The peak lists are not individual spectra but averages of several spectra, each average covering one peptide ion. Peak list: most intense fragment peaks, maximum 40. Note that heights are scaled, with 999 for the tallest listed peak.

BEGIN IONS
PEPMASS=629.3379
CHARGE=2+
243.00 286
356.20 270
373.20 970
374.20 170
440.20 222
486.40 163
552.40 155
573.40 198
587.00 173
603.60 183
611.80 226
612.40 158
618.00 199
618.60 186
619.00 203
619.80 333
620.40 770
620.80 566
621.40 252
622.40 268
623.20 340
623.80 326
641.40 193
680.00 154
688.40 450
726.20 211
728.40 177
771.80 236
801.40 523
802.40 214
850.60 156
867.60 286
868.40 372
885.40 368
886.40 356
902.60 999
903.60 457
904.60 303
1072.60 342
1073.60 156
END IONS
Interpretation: NAGLTLDSLPEK
Certainty: near certain
PTMs: none
Chemical formula: C54H92N14O20
Calculated mass: 1256.6612 Da
Order not shown by the fragments: N1-A2, P10-K12
Ion assignments: [(902.60, "y8"), (373.20, "y3"), (620.40, "precursor-H2O²⁺"), (801.40, "y7"), (903.60, "y8 iso1"), (688.40, "y6"), (868.40, "b9-NH3"), (885.40, "b9"), (1072.60, "y10"), (243.00, "b3"), (356.20, "b4"), (440.20, "b5-NH3"), (802.40, "y7 iso1"), (573.40, "y5"), (374.20, "y3 iso1"), (486.40, "y4"), (1073.60, "y10 iso1"), (552.40, "b6-H2O")]

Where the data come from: The sample was taken from Danio rerio. MS/MS fragmentation: CID. Low-resolution MS/MS; allow 0.5 m/z on fragment masses.